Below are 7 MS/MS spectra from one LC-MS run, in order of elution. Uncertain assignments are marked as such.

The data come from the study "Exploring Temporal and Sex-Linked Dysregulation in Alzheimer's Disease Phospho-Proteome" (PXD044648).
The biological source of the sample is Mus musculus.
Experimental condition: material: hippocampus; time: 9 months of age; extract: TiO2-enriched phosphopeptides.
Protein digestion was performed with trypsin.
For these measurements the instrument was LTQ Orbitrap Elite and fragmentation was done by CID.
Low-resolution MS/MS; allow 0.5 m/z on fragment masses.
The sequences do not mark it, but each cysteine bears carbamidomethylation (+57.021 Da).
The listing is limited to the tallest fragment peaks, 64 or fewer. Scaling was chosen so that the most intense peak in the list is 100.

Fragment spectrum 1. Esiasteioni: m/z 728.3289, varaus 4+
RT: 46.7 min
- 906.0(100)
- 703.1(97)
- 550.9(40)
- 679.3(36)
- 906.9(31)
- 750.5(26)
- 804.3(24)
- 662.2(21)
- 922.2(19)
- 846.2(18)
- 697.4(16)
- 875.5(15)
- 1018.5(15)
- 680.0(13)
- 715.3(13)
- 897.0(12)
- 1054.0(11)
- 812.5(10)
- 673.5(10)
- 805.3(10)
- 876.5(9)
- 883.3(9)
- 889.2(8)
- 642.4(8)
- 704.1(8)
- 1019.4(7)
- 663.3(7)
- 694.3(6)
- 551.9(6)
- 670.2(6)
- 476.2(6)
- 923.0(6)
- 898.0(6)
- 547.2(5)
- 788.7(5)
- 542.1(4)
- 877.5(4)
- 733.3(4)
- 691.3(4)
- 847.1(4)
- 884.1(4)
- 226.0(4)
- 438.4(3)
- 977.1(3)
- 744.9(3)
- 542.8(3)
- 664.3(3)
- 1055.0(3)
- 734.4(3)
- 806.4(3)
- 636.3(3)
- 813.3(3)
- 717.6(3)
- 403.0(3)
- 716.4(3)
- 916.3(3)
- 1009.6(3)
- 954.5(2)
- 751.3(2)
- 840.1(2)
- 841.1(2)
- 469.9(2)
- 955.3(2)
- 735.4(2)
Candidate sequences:
1. KAEGAGTEEEGT[+79.9663]PKESEPQAAADATEVK (likely)
2. KAEGAGTEEEGTPKES[+79.9663]EPQAAADATEVK (long shot)
Positional isomers that this scan does not fully resolve.
Matched peaks under the best match:
- 476.2: y4+
- 547.2: y5+
- 550.9: y11++
- 662.2: y6+
- 663.3: y6+ M+1
- 679.3: b19+++
- 680.0: y19+++
- 715.3: y7-H2O+
- 716.4: y7-H2O+ M+1
- 750.5: b22+++
- 804.3: y8+
- 805.3: y8+ M+1
- 812.5: b24+++
- 846.2: b25+++
- 875.5: y9+
- 876.5: y9+ M+1
- 889.2: b26+++
- 897.0: b17-H2O++
- 906.0: b17++
- 922.2: b27+++ or y27-H2O+++
- 1018.5: b19++
- 1054.0: b20++

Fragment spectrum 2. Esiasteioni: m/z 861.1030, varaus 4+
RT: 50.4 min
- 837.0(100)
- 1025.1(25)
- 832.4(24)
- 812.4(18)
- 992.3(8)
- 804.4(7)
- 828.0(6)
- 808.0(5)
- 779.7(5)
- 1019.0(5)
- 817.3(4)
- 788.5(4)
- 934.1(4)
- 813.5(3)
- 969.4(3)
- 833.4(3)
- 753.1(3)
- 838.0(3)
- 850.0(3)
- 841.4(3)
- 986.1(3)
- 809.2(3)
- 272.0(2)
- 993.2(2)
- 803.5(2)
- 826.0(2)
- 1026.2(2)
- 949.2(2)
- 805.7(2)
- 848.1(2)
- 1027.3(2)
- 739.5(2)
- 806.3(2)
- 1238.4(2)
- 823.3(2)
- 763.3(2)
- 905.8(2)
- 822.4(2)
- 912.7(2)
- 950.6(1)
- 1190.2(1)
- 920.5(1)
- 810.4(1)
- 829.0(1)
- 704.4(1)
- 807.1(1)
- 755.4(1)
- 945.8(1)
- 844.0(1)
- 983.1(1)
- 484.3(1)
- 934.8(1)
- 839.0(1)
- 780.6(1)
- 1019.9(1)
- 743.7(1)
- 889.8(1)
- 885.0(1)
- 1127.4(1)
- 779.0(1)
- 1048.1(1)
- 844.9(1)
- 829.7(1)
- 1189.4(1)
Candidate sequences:
1. LDHELS[+79.9663]LDRESEAGTGSSEHEDGEREGS[+79.9663]PR (toss-up)
2. LDHELSLDRES[+79.9663]EAGTGSSEHEDGEREGS[+79.9663]PR (long shot)
Positional isomers that this scan does not fully resolve.
Matched peaks under the best match:
- 272.0: y2+
- 753.1: b12++
- 788.5: b13++
- 812.4: y7-H3PO4+
- 813.5: y7-H3PO4+ M+1
- 837.0: parent-H3PO4++++
- 1025.1: y19-H2O++ or b28-H3PO4+++

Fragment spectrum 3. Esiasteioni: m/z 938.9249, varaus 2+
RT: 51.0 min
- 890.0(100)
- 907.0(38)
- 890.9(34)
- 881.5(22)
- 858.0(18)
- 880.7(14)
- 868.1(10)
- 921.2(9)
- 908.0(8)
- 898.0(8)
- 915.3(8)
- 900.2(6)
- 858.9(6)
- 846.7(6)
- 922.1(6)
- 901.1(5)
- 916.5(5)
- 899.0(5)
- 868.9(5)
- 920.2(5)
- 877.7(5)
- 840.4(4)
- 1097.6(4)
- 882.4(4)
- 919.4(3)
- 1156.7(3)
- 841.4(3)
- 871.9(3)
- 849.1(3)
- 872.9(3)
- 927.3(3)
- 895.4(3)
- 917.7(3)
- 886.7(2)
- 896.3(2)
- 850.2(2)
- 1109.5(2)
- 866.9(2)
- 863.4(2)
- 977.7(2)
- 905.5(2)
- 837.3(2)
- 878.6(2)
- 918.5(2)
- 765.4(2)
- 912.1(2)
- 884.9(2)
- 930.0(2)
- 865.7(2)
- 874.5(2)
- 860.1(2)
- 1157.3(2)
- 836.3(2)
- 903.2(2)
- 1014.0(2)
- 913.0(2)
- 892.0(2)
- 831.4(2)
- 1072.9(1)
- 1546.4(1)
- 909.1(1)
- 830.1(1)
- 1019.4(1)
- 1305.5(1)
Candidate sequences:
1. RTS[+79.9663]M[+15.9949]GGTQQQFVEGVR (long shot)
2. RT[+79.9663]SM[+15.9949]GGTQQQFVEGVR (long shot)
3. SGEGKSGLFSS[+79.9663]NEWRR (long shot)
4. RTSM[+15.9949]GGT[+79.9663]QQQFVEGVR (long shot)
Matched peaks under the best match:
- 890.0: parent-H3PO4++
- 915.3: b8+
- 916.5: b8+ M+1

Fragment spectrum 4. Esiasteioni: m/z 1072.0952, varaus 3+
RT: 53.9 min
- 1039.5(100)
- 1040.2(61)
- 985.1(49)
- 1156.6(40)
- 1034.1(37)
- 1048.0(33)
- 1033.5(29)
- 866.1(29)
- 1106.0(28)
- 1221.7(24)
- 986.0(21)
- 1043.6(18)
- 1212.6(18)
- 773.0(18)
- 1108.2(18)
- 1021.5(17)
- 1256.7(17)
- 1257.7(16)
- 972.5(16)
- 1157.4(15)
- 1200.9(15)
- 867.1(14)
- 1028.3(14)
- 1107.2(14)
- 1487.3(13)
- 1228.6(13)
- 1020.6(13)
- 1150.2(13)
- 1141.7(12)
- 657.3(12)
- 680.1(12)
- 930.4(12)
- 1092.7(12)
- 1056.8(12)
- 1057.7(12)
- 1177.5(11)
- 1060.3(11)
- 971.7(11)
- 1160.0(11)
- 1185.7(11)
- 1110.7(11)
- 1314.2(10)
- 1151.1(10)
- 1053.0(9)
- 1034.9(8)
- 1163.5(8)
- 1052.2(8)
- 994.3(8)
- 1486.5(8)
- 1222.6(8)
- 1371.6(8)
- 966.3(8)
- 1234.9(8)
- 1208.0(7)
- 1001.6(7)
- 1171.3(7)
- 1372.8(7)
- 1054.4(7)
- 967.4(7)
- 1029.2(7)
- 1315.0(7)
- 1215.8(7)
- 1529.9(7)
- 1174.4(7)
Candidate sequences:
1. GGQDDDDAETGLT[+79.9663]EGEGEGEEEKEPENLGK (near certain)
Formula: C124H193N34O64P
Cleavages seen: 14 of 29
Order not fixed by the main ion series: A8-E9, G11-L12, G15-E16, G17-E18, G19-E21, E22-E24, P25-K30
Matched peaks:
- 657.3: y6+
- 680.1: y12++
- 773.0: y14++
- 866.1: y16++
- 930.4: y17++
- 1001.6: y28-H3PO4+++
- 1034.1: y28+++
- 1039.5: parent-H3PO4+++
- 1043.6: y9+
- 1106.0: y20++
- 1156.6: y21++
- 1174.4: b12+
- 1208.0: y23-H3PO4++
- 1256.7: y23++
- 1314.2: y24++
- 1371.6: y25++
- 1486.5: y27++

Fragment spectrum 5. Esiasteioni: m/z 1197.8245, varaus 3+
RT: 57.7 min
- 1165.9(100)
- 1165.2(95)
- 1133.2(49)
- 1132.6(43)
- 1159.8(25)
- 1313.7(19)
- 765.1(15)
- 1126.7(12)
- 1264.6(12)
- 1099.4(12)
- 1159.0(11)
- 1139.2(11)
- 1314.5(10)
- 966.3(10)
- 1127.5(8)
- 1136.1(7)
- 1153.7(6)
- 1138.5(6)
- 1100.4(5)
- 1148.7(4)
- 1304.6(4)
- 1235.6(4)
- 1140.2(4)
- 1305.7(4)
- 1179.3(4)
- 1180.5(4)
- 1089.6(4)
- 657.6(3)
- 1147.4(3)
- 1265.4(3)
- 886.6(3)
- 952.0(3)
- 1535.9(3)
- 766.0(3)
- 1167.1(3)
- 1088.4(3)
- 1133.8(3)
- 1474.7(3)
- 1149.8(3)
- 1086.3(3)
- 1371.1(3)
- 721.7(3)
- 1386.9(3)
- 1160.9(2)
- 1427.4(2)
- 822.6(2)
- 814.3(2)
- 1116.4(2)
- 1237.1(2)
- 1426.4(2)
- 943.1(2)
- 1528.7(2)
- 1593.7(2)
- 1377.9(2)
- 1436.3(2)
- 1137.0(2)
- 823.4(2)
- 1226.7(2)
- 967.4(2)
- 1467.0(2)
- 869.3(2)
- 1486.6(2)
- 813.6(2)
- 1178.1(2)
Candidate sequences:
1. [-17.0265]-QKS[+79.9663]DAEEDGVTGS[+79.9663]QDEEDSKPKAEEDEILNR (likely)
2. [-17.0265]-QKS[+79.9663]DAEEDGVT[+79.9663]GSQDEEDSKPKAEEDEILNR (long shot)
3. [-17.0265]-QKSDAEEDGVT[+79.9663]GS[+79.9663]QDEEDSKPKAEEDEILNR (long shot)
Positional isomers that this scan does not fully resolve.
Matched peaks under the best match:
- 765.1: y13++
- 822.6: y14++
- 966.3: b8+
- 967.4: b8+ M+1
- 1088.4: y9+
- 1136.1: y20-H3PO4++
- 1165.2: parent-H3PO4+++
- 1235.6: y21++
- 1264.6: y23-H3PO4++
- 1313.7: y11+ or y23++
- 1371.1: y24++
- 1386.9: y25-H3PO4++
- 1474.7: b26++
- 1528.7: y13+
- 1535.9: y27++

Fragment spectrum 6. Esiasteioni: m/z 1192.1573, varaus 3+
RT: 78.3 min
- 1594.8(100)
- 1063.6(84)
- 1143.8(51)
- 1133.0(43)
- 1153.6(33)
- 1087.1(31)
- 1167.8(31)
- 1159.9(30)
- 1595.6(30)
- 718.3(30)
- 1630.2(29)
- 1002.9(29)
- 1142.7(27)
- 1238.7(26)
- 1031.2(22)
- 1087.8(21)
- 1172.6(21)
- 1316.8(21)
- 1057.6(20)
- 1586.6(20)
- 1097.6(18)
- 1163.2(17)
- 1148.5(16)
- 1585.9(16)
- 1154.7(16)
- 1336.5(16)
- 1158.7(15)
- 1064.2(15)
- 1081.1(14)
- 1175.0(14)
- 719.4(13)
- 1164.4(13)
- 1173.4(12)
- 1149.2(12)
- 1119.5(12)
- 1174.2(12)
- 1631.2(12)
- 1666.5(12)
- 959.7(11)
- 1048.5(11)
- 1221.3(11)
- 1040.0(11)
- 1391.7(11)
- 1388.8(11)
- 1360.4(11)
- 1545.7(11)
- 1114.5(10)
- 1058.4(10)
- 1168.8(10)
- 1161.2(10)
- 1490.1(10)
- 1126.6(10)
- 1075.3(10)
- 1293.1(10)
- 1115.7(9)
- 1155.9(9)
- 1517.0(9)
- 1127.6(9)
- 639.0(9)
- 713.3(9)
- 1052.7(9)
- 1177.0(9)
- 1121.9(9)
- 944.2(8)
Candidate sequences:
1. [+42.0106]-AAMAPGGGGSGSGVNPFLS[+79.9663]DSDEDDDEVAATEDRR (toss-up)
2. [+42.0106]-AAMAPGGGGSGSGVNPFLSDS[+79.9663]DEDDDEVAATEDRR (toss-up)
Positional isomers that this scan does not fully resolve.
Matched peaks under the best match:
- 639.0: y11++
- 1002.9: y17++
- 1063.6: y31+++
- 1087.1: y32+++
- 1133.0: y19++
- 1158.7: b25-H3PO4++
- 1159.9: parent-H3PO4+++
- 1238.7: y21++
- 1316.8: y23++
- 1360.4: y24++
- 1388.8: y25++
- 1391.7: y12+
- 1594.8: y31++
- 1630.2: y32++

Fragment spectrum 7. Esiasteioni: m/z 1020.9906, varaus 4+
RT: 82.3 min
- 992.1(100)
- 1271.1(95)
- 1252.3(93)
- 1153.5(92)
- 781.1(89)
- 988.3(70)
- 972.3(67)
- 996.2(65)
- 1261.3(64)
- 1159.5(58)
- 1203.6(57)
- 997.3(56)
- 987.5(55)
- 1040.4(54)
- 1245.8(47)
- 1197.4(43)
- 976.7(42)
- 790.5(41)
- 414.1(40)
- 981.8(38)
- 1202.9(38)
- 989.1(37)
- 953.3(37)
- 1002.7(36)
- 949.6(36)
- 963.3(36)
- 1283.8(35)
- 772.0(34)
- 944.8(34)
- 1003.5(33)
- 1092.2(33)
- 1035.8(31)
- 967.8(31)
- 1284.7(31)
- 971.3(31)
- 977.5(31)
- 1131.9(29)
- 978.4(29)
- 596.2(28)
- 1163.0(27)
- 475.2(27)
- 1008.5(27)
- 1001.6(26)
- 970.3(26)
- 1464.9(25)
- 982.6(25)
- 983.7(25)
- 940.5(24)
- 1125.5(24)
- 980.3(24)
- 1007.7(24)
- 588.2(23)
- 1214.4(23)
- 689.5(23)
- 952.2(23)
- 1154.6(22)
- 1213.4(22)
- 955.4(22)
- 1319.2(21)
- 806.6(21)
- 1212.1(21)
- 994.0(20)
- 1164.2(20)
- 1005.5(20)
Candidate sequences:
1. RVSRS[+79.9663]LDGAPIGVVDQS[+79.9663]PPGEGSVPGPGVISYTTIQDGR (toss-up)
2. RVS[+79.9663]RSLDGAPIGVVDQS[+79.9663]PPGEGSVPGPGVISYTTIQDGR (toss-up)
Positional isomers that this scan does not fully resolve.
Matched peaks under the best match:
- 475.2: y4+
- 588.2: y5+
- 596.2: b12-H3PO4++
- 689.5: y6+
- 781.1: y15++
- 790.5: y7+
- 949.6: b17++
- 953.3: y8+
- 1005.5: b9-NH3+
- 1040.4: y9+
- 1153.5: y10+
- 1154.6: y10+ M+1
- 1163.0: b23-H3PO4++
- 1214.4: b11-H2O+ or y36-H3PO4+++
- 1245.8: b36+++
- 1261.3: b24++
- 1464.9: b29++